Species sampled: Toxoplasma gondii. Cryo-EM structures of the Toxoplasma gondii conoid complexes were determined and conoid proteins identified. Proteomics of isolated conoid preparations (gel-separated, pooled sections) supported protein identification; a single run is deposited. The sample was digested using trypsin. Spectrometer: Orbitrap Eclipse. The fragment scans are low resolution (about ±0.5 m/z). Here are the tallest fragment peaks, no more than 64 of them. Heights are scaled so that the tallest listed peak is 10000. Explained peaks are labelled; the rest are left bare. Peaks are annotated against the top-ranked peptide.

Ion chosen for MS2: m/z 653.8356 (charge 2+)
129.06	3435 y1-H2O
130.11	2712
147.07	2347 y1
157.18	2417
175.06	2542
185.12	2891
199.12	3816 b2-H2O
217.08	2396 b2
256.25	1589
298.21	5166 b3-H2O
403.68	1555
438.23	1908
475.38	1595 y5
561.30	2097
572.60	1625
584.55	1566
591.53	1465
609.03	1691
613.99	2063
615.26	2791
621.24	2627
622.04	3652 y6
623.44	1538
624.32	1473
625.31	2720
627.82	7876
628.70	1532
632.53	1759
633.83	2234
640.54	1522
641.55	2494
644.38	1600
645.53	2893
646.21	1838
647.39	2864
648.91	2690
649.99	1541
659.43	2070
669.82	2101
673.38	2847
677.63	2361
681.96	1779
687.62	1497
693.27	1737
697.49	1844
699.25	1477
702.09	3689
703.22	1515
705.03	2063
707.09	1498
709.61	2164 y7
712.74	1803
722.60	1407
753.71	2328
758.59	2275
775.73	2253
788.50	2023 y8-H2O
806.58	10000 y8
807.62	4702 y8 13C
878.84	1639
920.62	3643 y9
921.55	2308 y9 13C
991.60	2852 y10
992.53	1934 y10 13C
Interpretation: ESVANPSFSAAVK (almost certain)
Chemical formula: C57H91N15O20; Calculated mass: 1305.6565 Da; Precursor error: +0.1 ppm; Matched intensity: 33%; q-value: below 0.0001; Protein match: Iron only hydrogenase large subunit, c-terminal domain-containing protein (TGME49_242580, S8F3Q7); Location: 6-18; Species: Toxoplasma gondii; Neutral mass: 1305.657 Da; Residues the ladder does not order: E1-S2, S9-V12